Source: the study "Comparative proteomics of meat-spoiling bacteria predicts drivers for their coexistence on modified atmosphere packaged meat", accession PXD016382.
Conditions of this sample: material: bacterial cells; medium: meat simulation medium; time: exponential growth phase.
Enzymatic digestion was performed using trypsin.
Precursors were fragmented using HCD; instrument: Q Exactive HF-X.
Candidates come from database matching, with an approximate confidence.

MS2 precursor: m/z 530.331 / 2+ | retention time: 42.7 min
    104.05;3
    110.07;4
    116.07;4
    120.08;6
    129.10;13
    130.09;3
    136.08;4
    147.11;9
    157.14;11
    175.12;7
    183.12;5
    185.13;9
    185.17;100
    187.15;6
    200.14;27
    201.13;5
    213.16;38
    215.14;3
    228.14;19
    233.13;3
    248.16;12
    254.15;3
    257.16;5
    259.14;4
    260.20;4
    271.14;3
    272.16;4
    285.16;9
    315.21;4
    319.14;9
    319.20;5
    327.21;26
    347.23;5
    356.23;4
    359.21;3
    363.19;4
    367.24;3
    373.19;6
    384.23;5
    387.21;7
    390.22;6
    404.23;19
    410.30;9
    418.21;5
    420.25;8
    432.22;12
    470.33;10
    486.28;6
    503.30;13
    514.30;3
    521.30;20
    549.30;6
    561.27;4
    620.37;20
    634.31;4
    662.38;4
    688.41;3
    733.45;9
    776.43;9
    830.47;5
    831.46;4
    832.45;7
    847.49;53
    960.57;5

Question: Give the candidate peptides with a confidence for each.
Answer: VINLVTTATK, 99%

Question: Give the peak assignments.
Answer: [(147.11, "y1"), (248.16, "y2"), (319.20, "y3"), (420.25, "y4"), (521.30, "y5"), (620.37, "y6"), (733.45, "y7"), (847.49, "y8"), (213.16, "b2"), (327.21, "b3"), (129.10, "y1-H2O"), (130.09, "y1-NH3"), (830.47, "y8-NH3"), (185.17, "a2"), (183.12, "internal-VT-H2O"), (200.14, "internal-IN-CO"), (201.13, "internal-VT"), (228.14, "internal-IN")]
Another precursor seems to contribute: VLANLSVDTK (2+, m/z 530.31): y3 363.19, y5 549.30, y6 662.38, y7 776.43